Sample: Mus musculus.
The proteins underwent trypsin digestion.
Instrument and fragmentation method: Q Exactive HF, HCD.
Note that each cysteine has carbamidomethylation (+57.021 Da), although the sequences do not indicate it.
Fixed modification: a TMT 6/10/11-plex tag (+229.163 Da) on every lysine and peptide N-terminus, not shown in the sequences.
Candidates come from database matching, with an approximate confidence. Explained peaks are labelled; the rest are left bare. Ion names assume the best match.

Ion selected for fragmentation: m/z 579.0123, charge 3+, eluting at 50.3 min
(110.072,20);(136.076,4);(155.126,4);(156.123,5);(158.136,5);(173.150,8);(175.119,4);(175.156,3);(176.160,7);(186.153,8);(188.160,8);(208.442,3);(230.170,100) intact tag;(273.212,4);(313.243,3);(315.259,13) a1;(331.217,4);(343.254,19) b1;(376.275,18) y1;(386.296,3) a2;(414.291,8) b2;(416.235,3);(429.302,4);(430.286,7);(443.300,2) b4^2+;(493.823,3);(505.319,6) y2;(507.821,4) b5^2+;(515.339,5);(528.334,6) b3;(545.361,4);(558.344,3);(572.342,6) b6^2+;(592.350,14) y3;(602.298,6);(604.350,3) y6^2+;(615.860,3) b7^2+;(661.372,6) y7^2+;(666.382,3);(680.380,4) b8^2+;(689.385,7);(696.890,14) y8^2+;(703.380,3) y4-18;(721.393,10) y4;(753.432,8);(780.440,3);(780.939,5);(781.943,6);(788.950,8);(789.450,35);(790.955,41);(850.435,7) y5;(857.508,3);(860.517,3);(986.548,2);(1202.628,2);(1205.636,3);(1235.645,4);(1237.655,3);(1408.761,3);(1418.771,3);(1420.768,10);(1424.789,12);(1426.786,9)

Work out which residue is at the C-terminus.
K (lysine).

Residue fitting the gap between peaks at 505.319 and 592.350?
Spacing 87.031 -> serine (S), residue mass 87.032.

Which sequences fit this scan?
LANKEESEK (confidence 99%)

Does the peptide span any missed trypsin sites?
Yes, 1: after K4.